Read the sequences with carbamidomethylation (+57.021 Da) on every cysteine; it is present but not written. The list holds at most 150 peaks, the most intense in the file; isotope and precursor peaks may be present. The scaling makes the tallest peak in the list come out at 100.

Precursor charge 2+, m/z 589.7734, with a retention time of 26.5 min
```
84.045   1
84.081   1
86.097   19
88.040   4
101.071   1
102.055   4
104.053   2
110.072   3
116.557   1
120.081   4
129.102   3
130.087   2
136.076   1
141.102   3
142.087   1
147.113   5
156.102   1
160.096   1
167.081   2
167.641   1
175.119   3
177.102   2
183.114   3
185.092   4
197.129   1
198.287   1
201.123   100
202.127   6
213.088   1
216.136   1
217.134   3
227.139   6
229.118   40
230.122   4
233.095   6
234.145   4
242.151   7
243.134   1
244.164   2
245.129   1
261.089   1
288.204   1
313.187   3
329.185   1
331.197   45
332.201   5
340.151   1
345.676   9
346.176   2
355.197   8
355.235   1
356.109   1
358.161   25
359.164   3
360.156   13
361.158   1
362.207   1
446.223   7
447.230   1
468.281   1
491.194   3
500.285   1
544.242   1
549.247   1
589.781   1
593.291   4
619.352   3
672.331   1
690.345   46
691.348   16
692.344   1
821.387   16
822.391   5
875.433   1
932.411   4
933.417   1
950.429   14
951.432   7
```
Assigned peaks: 147.113 (y1 +K) | 234.145 (y2 +S) | 331.197 (y3 +P) | 446.223 (y4 +D) | 593.291 (y5 +F) | 690.345 (y6 +P) | 345.676 (y6 2+) | 821.387 (y7 +M) | 950.429 (y8 +E) | 229.118 (b2 +DI) | 358.161 (b3 +E) | 129.102 (y1-H2O) | 130.087 (y1-NH3) | 216.136 (y2-H2O) | 313.187 (y3-H2O) | 672.331 (y6-H2O) | 932.411 (y8-H2O) | 340.151 (b3-H2O) | 88.040 (a1) | 201.123 (a2) | 167.081 (int PS-H2O) | 185.092 (int PS) | 213.088 (int DP) | 217.134 (int PF-CO) | 233.095 (int EM-CO) | 243.134 (int IE) | 245.129 (int PF) | 261.089 (int EM) | 360.156 (int PFD) | 491.194 (int MPFD) | 544.242 (int PFDPS) | 84.045 (imm(E-H2O)) | 84.081 (imm(K-NH3)) | 86.097 (imm(L/I)) | 102.055 (imm(E)) | 104.053 (imm(M)) | 120.081 (imm(F)) | 202.127 (a2 M+1) | 230.122 (b2 M+1) | 332.201 (y3 M+1) | 346.176 (y6 2+ M+1) | 359.164 (b3 M+1) | 361.158 (int PFD M+1) | 447.230 (y4 M+1) | 691.348 (y6 M+1) | 822.391 (y7 M+1) | 933.417 (y8-H2O M+1) | 951.432 (y8 M+1)
Peptide: DIEMPFDPSK
Reliability: 0.99
Also possible: nothing close
Modified residues: none | Molecular formula: C52H79N11O18S | Calculated monoisotopic mass: 1177.5325 Da | Precursor error: -0.2 ppm | Source protein: Filamin-B (FLNB, O75369) | Position in protein: 1126-1135 | Protein's organism: Homo sapiens

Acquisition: Sampled organism(s): Homo sapiens. Recorded for this sample: run type: fraction series; strain: Hep3B; material: cells; health: hepatocellular carcinoma; method: Q Exactive, data-dependent LC-MS/MS; fraction: fraction 24. Fragmented using HCD.